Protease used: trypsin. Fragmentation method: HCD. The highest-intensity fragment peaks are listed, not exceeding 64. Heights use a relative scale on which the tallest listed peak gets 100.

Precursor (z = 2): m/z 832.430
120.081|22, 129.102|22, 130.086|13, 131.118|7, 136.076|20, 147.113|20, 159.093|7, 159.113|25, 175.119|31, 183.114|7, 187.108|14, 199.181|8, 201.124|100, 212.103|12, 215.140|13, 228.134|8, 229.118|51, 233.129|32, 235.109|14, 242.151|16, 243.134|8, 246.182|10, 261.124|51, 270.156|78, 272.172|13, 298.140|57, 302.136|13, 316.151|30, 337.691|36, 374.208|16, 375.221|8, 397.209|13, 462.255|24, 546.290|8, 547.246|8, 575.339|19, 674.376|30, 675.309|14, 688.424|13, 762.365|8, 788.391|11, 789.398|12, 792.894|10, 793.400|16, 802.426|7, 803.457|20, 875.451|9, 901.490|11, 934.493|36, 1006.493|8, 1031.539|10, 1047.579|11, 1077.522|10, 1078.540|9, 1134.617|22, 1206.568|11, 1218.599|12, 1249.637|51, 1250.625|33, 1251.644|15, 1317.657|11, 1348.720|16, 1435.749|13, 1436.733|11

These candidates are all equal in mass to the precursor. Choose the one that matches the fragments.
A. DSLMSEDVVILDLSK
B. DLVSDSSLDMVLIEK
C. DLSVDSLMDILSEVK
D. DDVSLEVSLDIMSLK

Candidate C. A count of matched b and y ions gives 6 for A, 6 for B, 15 for C and 2 for D.

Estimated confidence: 99%
Fragment annotation: 147.113 = y1; 246.182 = y2; 375.221 = y3; 462.255 = y4; 575.339 = y5; 688.424 = y6; 803.457 = y7; 934.493 = y8; 1047.579 = y9; 1134.617 = y10; 1249.637 = y11; 1348.720 = y12; 1435.749 = y13; 229.118 = b2; 316.151 = b3; 129.102 = y1-H2O; 130.086 = y1-NH3; 298.140 = b3-H2O; 397.209 = b4-H2O; 201.124 = a2; 159.113 = internal SV-CO; 187.108 = internal SV; 302.136 = internal SVD